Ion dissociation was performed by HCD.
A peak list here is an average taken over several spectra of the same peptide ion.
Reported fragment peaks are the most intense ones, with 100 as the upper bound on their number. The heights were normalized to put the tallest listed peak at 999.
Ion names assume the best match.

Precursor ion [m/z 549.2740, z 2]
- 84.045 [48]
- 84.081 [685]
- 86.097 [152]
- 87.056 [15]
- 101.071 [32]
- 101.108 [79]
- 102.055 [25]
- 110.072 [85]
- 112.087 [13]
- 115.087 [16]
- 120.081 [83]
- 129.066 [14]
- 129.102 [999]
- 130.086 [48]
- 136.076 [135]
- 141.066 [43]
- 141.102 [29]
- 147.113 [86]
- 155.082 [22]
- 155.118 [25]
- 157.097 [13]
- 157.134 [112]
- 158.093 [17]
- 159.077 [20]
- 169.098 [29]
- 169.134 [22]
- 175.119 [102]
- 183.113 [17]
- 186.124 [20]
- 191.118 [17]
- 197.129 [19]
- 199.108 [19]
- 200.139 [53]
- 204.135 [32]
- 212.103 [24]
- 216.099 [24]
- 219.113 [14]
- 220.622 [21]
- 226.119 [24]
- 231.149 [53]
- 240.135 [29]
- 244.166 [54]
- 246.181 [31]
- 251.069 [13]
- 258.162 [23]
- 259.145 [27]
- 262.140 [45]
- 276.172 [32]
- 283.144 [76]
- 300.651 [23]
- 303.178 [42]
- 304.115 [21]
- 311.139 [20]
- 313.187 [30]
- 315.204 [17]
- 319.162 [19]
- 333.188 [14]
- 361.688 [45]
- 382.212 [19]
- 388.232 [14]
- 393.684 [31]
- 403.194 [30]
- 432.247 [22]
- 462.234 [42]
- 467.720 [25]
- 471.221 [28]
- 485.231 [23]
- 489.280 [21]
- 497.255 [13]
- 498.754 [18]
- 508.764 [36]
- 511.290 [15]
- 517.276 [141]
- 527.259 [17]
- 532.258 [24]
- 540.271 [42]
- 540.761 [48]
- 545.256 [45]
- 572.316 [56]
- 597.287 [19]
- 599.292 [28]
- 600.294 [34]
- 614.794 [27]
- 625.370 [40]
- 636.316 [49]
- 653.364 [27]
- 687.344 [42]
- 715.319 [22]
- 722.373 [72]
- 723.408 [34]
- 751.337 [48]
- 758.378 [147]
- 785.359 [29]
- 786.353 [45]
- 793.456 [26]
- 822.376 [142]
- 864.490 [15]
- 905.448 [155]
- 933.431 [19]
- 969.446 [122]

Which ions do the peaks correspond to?
175.119: y1
388.232: y3
489.280: y4
636.316: y5
751.337: y6
822.376: y7
969.446: y8
485.231: y8^2
276.172: b2
462.234: b4
158.093: y1-NH3
572.316: y5-CH4SO
687.344: y6-CH4SO
758.378: y7-CH4SO
905.448: y8-CH4SO
258.162: b2-H2O
259.145: b2-NH3
101.108: a1
517.276: p-CH4SO^2
540.271: p-H2O^2
540.761: p-NH3^2
84.081: immonium K-NH3
87.056: immonium N
112.087: immonium R-NH3
120.081: immonium F

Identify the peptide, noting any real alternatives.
{"KFADM[Oxidation]TNVR": 0.99}

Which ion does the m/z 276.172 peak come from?
Ion b2 is the peak at m/z 276.172: the first 2 residues (KF), charge 1+.

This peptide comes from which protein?
5,10-methylenetetrahydrofolate reductase (metF, P0AEZ1), residues 222 to 230.

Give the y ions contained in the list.
y1, y3, y4, y5, y6, y7 and y8.